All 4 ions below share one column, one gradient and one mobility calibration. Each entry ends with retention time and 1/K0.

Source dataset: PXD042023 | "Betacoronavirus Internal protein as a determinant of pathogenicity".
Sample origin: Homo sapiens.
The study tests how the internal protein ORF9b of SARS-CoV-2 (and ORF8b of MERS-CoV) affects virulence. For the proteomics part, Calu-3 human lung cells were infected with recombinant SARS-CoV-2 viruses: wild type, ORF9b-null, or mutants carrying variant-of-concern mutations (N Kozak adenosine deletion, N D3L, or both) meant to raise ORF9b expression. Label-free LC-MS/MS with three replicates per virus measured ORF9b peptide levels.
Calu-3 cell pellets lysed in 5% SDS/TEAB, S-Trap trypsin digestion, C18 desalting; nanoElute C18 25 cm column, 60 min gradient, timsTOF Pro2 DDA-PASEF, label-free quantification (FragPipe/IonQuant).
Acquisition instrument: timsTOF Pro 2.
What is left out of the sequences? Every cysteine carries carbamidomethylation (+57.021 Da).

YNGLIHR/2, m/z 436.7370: 12.1 min, 1/K0 0.792
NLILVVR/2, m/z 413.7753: 33.9 min, 1/K0 0.792
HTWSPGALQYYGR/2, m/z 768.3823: 29.9 min, 1/K0 1.025
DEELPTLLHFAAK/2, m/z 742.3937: 43.2 min, 1/K0 1.093